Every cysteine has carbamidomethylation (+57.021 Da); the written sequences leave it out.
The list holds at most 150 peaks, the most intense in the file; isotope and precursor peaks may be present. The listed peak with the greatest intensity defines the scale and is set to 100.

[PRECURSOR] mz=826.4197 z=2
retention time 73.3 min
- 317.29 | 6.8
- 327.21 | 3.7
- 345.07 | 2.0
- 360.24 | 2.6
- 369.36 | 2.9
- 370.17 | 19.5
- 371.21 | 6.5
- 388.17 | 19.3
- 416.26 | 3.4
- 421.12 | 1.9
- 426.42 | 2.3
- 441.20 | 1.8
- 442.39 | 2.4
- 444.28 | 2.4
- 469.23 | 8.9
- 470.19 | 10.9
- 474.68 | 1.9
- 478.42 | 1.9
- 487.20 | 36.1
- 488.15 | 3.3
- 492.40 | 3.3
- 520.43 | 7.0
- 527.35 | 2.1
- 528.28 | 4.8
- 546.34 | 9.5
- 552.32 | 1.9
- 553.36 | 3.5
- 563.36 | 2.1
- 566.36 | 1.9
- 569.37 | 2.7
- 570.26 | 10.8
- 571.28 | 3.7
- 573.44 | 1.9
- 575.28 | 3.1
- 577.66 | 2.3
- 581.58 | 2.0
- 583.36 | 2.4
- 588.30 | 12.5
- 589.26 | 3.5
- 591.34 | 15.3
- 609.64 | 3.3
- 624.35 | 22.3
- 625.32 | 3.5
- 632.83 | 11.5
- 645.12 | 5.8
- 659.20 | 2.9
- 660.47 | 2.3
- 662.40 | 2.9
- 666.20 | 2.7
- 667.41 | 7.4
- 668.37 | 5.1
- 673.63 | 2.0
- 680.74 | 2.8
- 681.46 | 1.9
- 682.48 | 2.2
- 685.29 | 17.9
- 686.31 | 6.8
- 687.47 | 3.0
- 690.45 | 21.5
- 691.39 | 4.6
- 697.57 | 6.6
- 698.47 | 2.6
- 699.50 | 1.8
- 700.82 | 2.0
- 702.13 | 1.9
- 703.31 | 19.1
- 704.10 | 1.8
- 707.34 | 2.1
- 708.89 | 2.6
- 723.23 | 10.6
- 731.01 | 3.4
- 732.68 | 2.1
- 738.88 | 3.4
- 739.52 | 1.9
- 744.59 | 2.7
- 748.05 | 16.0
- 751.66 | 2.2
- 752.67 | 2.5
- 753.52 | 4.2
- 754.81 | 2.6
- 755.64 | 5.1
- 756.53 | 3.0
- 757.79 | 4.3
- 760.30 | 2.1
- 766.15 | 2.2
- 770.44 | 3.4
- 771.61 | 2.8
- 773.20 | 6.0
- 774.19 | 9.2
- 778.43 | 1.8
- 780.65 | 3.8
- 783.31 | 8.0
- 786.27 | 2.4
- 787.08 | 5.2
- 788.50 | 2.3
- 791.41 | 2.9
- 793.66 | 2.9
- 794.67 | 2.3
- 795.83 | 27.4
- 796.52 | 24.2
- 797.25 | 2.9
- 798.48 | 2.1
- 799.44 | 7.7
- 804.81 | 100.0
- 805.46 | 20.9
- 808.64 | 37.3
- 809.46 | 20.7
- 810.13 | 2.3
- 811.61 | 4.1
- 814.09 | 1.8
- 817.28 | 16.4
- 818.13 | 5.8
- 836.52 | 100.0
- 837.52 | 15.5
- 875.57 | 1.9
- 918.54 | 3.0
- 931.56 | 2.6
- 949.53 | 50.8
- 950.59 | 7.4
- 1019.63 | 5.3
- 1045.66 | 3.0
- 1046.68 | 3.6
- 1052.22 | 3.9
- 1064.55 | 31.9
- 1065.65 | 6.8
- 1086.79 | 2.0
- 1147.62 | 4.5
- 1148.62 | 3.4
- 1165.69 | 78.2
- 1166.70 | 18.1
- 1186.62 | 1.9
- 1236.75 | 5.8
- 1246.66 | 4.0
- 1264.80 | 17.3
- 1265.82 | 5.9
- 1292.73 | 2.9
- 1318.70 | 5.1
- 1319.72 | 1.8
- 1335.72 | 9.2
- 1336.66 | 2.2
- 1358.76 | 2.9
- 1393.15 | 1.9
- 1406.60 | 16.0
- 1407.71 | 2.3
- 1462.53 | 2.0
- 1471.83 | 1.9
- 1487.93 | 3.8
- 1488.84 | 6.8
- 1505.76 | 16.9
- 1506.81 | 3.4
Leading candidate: [Carbamyl]-NTEVTDIPDHAVAVK (fairly confident, 90%)
PTMs: carbamylation on the N-terminus
Chemical formula: C70H114N20O26
Theoretical neutral mass: 1650.8213 Da
Error: +2.1 ppm
Explained intensity: 51%
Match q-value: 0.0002
Protein: Acetate kinase (ackA, P37877)
Protein's organism: Bacillus subtilis
Stretches of unproven order: T2-E3, P8-D9, H10-A11
Peak identities:
y3+	317.29
y4+	416.26
y6+	624.35
y8+	836.52
y9+	949.53
y10+	1064.55
y11+	1165.69
y12+	1264.80
y12++	632.83
y14++	748.05
b3+	388.17
b4+	487.20
b5+	588.30
b6+	703.31
b12+	1335.72
b13+	1406.60
b14+	1505.76
y9-H2O+	931.56
y12-H2O+	1246.66
b3-H2O+	370.17
b4-H2O+	469.23
b4-NH3+	470.19
b5-H2O+	570.26
b6-H2O+	685.29
b7-NH3+	799.44
b12-NH3+	1318.70
a3+	360.24
prec-H2O++	817.28
b4+ 13C	488.15
b5+ 13C	589.26
y6+ 13C	625.32
y8+ 13C	837.52
y9+ 13C	950.59
y10+ 13C	1065.65
y11+ 13C	1166.70
y12+ 13C	1265.82
b12-NH3+ 13C	1319.72
b12+ 13C	1336.66
b13+ 13C	1407.71
b14+ 13C	1506.81

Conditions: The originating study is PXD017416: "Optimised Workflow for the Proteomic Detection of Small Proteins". The sample was obtained from Bacillus subtilis subsp. subtilis str. 168. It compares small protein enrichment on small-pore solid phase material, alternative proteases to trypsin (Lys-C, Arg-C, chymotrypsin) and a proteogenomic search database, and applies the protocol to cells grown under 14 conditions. Experimental condition: strain: 168 trp+; material: cells; extract: Lys-C digest; method: LTQ Orbitrap Elite, CID. Proteins were digested with trypsin. Precursor fragmentation: CID. The fragment scans are low resolution (about ±0.5 m/z).